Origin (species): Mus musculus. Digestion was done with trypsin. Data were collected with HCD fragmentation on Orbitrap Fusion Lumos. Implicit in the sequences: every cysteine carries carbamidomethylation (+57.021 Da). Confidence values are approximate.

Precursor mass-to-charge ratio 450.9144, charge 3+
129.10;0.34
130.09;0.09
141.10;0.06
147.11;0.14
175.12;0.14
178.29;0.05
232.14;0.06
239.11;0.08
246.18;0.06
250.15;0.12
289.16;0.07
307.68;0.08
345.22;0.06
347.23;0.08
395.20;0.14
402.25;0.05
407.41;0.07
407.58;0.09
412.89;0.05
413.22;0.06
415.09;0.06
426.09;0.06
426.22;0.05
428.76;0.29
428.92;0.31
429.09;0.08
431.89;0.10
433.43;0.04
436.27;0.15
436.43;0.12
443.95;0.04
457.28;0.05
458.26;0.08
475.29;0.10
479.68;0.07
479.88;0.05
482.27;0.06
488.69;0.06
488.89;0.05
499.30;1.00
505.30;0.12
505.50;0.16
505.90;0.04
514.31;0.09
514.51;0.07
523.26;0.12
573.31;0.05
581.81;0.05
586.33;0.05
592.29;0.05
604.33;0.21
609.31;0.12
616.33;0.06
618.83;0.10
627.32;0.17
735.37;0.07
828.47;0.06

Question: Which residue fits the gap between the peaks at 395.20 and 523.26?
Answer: Spacing 128.06 -> glutamine (Q), residue mass 128.06.

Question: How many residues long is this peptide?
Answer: Number of residues: 11.

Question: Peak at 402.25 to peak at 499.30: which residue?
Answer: With a residue mass of 97.05, proline (P) matches the gap of 97.05.

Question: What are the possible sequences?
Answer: HTGVQSK[+114.0429]PINR
Confidence: 99%

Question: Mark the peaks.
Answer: 175.12 = y1, 239.11 = b2, 250.15 = y4++, 289.16 = y2, 395.20 = b4, 402.25 = y3, 482.27 = y4-NH3, 499.30 = y4, 523.26 = b5, 592.29 = b6-H2O, 828.47 = y6

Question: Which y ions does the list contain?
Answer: y1, y2, y3, y4 and y6.

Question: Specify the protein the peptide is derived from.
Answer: ATP-binding cassette sub-family C member 9 (Abcc9, P70170), residues 632 to 642.